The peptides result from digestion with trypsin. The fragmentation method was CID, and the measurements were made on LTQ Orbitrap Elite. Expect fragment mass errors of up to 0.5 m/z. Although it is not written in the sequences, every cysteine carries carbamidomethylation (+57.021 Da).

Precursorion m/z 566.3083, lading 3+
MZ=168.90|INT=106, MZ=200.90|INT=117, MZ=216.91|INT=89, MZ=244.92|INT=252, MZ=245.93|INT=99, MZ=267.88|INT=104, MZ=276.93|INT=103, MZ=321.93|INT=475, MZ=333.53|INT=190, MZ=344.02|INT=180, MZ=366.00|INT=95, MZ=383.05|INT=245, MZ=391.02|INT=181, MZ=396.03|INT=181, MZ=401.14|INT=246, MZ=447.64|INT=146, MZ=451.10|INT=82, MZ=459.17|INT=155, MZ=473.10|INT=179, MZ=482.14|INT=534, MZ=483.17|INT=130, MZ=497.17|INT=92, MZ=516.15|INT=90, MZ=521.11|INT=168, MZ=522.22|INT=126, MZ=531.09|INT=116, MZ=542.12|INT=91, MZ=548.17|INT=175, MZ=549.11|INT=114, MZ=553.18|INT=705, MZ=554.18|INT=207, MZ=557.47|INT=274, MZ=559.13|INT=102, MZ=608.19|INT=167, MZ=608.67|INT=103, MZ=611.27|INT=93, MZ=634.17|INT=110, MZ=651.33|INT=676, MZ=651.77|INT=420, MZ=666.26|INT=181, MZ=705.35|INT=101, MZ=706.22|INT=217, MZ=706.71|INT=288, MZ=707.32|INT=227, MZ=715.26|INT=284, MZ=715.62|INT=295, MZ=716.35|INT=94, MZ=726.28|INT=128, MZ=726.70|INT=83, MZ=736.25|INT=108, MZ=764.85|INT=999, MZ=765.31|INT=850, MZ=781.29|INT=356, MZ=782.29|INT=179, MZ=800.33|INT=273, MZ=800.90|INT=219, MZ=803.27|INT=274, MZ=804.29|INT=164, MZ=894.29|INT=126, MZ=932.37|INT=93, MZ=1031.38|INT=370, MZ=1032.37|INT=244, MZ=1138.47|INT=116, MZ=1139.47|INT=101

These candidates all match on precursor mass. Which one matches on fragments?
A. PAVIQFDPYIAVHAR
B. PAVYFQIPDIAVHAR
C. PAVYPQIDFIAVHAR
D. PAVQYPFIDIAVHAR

Choice D (PAVQYPFIDIAVHAR).

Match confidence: very strong
Marked peaks: 764.85 [y_13^2+], 553.18 [y_5], 651.33 [y_11^2+], 482.14 [y_4], 1031.38 [b_9], 781.29 [y_7], 715.26 [y_12^2+], 803.27 [b_7], 800.33 [y_14^2+], 383.05 [y_3], 1032.37 [b_9 13C], 554.18 [y_5 13C], 391.02 [y_7^2+], 396.03 [b_4], 666.26 [y_6], 782.29 [y_7 13C], 521.11 [y_9^2+], 608.19 [b_11^2+], 804.29 [b_7 13C], 459.17 [b_8^2+], 447.64 [y_8^2+], 483.17 [y_4 13C], 726.28 [b_13^2+], 894.29 [y_8], 1138.47 [y_10], 168.90 [b_2], 559.13 [b_5], 1139.47 [y_10 13C], 542.12 [b_5-NH3], 516.15 [b_9^2+]